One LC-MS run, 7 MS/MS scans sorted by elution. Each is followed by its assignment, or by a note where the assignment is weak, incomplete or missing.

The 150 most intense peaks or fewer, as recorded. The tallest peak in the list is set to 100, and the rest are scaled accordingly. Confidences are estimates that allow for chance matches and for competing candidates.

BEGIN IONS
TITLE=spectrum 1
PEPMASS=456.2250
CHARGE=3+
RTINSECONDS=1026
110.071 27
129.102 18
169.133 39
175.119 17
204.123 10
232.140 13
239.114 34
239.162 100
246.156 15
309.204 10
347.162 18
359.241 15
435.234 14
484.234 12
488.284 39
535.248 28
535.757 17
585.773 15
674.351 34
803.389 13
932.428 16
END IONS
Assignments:
- 169.133: a2
- 488.284: y4
- 674.351: y6
- 239.114: internal-TH
- 535.248: y9^2
- 110.071: H immonium
- 347.162: b6^2
- 175.119: y1
- 932.428: y8
- 585.773: y10^2
- 246.156: y2
- 359.241: y3
- 435.234: b4
- 803.389: y7
Candidates, best first: {"PVTHEEGEELAR": 0.99}
Precursor error: +0.5 ppm; Matched intensity: 64%; Bonds covered: 9 of 11

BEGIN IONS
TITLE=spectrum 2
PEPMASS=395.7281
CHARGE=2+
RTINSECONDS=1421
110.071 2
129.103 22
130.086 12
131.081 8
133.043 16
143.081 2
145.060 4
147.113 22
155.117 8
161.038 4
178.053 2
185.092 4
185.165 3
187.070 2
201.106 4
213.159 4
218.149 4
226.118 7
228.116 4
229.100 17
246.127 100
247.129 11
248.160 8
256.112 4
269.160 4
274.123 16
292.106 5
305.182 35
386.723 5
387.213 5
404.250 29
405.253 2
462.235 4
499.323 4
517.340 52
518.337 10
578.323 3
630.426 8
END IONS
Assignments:
- 246.127: a2
- 517.340: y5
- 305.182: y3
- 404.250: y4
- 147.113: y1
- 129.103: y1-H2O
- 274.123: b2
- 133.043: a1
- 130.086: y1-NH3
- 247.129: a2 13C
- 630.426: y6
- 248.160: y2
- 386.723: parent-H2O^2
- 387.213: b3
- 213.159: internal-LV
- 256.112: b2-H2O
- 499.323: y5-H2O
- 185.165: internal-LV-CO
- 405.253: y4 13C
Candidates, best first: {"C(cam)ILVGTK": 0.99}
Precursor error: -0.3 ppm; Matched intensity: 78%; Bonds covered: 6 of 6

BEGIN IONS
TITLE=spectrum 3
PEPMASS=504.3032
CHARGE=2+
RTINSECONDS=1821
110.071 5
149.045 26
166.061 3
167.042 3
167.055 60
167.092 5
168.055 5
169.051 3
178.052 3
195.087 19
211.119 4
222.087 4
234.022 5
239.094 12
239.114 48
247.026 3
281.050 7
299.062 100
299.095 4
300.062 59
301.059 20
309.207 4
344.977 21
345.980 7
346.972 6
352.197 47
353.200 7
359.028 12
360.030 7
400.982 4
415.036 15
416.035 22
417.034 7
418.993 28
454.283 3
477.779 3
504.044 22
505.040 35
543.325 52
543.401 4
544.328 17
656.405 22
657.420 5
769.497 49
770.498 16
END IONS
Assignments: -
Candidates, best first: none found

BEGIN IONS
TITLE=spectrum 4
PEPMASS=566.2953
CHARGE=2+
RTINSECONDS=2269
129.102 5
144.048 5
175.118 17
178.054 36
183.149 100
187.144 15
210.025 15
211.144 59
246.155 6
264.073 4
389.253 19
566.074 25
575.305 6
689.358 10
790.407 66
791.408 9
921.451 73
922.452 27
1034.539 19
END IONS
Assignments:
- 183.149: a2
- 921.451: y8
- 790.407: y7
- 211.144: b2
- 922.452: y8 13C
- 389.253: y3
- 1034.539: y9
- 175.118: y1
- 689.358: y6
- 791.408: y7 13C
- 575.305: y5
Candidates, best first: {"PLMTNADLTR": 0.99}
Precursor error: +0.6 ppm; Matched intensity: 78%; Bonds covered: 7 of 9

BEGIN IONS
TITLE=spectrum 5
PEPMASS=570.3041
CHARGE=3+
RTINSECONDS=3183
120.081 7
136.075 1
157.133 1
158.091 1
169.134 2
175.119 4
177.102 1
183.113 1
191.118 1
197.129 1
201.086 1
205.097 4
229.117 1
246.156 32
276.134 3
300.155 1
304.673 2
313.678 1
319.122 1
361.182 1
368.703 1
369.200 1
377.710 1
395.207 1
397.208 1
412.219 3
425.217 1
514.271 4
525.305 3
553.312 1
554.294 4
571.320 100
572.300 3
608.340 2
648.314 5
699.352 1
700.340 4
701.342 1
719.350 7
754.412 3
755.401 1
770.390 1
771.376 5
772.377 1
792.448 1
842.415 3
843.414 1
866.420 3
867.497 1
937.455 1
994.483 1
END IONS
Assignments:
- 771.376: y7
- 700.340: y6
- 514.271: y4
- 175.119: y1
- 842.415: y8
- 754.412: b8
- 412.219: b5
- 525.305: b6
- 608.340: b7-H2O
- 169.134: a2
- 843.414: y8 13C
- 772.377: y7 13C
- 867.497: b9
- 197.129: b2
- 701.342: y6 13C
- 158.091: y1-NH3
Candidates, best first: {"PVSGALTQLAAQ(deam)GPQNR": 0.90}
Precursor error: +0.0 ppm; Matched intensity: 17%; Bonds covered: 9 of 16

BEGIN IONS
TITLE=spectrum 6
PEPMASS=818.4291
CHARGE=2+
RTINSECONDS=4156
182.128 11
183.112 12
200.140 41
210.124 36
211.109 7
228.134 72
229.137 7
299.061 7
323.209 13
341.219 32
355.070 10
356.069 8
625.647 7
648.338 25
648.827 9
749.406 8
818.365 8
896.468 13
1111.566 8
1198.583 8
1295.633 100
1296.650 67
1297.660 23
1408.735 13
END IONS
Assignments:
- 1295.633: y12
- 228.134: b2
- 200.140: a2
- 210.124: b2-H2O
- 341.219: b3
- 323.209: b3-H2O
- 1408.735: y13
- 1198.583: y11
- 229.137: b2 13C
- 211.109: b2-NH3
Candidates, best first: {"QVIPVGSHC(cam)LPAETK": 0.60}

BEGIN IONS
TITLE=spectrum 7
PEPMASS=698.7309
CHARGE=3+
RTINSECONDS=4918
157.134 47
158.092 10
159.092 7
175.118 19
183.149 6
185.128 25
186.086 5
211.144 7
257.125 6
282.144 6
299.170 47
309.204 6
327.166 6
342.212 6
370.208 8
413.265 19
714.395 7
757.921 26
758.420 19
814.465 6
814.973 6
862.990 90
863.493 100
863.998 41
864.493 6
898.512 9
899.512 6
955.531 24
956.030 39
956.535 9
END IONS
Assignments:
- 863.493: y15^2 13C
- 862.990: y15^2
- 157.134: a2
- 299.170: b3
- 863.998: y15^2 13C2
- 956.030: y17^2 13C
- 185.128: b2
- 955.531: y17^2
- 158.092: internal-NA-CO
- 898.512: y16^2
- 956.535: y17^2 13C2
- 370.208: b4
- 864.493: y15^2 13C3
- 342.212: a4
- 282.144: b3-NH3
- 186.086: internal-NA
Candidates, best first: {"AINAHQFLKNGGHFVISIK": 0.45}

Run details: Recorded for this sample: organism: Medusavirus; material: purified virus particles; extract: whole virion proteins, tryptic digest; genome: AP018495. Protein cleavage by trypsin. Analysis was carried out on Q Exactive Plus.